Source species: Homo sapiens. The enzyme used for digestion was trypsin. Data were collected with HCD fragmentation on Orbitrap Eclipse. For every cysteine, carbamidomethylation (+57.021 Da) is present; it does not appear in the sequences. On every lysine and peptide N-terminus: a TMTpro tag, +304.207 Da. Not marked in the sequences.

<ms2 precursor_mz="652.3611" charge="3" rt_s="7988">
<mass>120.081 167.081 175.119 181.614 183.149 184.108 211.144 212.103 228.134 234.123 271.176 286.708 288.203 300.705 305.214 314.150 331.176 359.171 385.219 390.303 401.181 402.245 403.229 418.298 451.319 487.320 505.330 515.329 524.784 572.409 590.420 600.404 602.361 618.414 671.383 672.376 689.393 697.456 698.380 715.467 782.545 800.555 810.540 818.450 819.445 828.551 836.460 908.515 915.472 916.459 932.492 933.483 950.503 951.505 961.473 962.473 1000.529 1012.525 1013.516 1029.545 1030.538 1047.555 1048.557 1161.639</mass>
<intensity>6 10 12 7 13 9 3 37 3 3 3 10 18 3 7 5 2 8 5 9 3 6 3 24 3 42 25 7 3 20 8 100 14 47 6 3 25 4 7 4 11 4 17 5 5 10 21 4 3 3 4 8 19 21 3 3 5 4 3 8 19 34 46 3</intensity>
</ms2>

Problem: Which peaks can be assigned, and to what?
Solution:
m/z 600.40: b3-H3PO4
m/z 487.32: b2-H3PO4
m/z 212.10: internal PN
m/z 1047.56: y9
m/z 689.39: y6
m/z 418.30: b1
m/z 951.51: y8 M+1
m/z 836.46: y7
m/z 950.50: y8
m/z 1030.54: y9-NH3
m/z 288.20: y2
m/z 810.54: b5-H3PO4
m/z 602.36: y5
m/z 183.15: internal LP-CO
m/z 175.12: y1
m/z 390.30: a1
m/z 184.11: internal PN-CO
m/z 1029.55: y9-H2O
m/z 933.48: y8-NH3
m/z 359.17: internal PNF
m/z 698.38: b3
m/z 515.33: y4
m/z 305.21: tag ion
m/z 120.08: Imm-F
m/z 671.38: y6-H2O
m/z 402.25: y3
m/z 385.22: y3-NH3
m/z 818.45: y7-H2O
m/z 697.46: b4-H3PO4
m/z 908.52: b5
m/z 932.49: y8-H2O
m/z 228.13: internal LN
m/z 271.18: y2-NH3
m/z 211.14: internal LP

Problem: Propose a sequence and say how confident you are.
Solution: IS[Phospho]LPLPNFSSLNLR
Posterior probability: 0.99